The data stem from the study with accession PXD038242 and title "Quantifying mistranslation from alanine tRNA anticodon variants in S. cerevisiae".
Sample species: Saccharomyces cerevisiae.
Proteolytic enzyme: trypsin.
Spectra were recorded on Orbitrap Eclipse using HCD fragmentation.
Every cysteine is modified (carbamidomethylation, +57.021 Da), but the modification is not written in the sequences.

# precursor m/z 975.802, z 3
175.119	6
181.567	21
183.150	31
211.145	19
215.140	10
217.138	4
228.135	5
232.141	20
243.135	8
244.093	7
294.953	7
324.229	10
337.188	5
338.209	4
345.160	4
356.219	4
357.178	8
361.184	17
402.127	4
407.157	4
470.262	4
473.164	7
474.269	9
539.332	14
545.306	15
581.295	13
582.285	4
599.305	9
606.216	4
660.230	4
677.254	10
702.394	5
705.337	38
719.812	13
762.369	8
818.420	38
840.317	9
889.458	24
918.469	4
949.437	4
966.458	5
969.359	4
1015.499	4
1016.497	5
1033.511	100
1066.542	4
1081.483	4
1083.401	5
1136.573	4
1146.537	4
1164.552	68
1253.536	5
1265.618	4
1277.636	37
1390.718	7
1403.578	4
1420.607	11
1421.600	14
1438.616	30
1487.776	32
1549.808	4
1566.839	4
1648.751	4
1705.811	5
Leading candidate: ELLNEYGFDGDNAPIIMGSALCALEGR (prob. 0.99)
Calculated mass: 2924.3684 Da
Intensity explained: 82%
Backbone bonds with an ion: 21 of 26
From protein: Elongation factor Tu, mitochondrial (TUF1, P02992)
Organism: Saccharomyces cerevisiae
Neutral mass: 2924.384 Da
Order not fixed by the main ion series: E1-L2, G7-F8, G10-D11, N12-A13, G18-S19
Fragment matches: 175.119 [y1] | 183.150 [int(PI-CO)] | 211.145 [int(PI)] | 215.140 [a2] | 228.135 [int(LN)] | 232.141 [y2] | 243.135 [b2] | 244.093 [int(NE)] | 324.229 [int(PII)] | 338.209 [b3-H2O] | 345.160 [int(ALC)] | 356.219 [b3] | 357.178 [int(LNE)] | 361.184 [y3] | 402.127 [int(DGDN)] | 407.157 [int(NEY)] | 470.262 [b4] | 474.269 [y4] | 545.306 [y5] | 581.295 [b5-H2O] | 599.305 [b5] | 705.337 [y6] | 762.369 [b6] | 818.420 [y7] | 889.458 [y8] | 949.437 [b8-NH3] | 966.458 [b8] | 1015.499 [y10-H2O] | 1016.497 [y10-H2O iso1] | 1033.511 [y10] | 1081.483 [b9] | 1146.537 [y11-H2O] | 1164.552 [y11] | 1253.536 [b11] | 1277.636 [y12] | 1390.718 [y13] | 1420.607 [b13-H2O] | 1421.600 [b13-NH3] | 1438.616 [b13] | 1487.776 [y14] | 1648.751 [b15]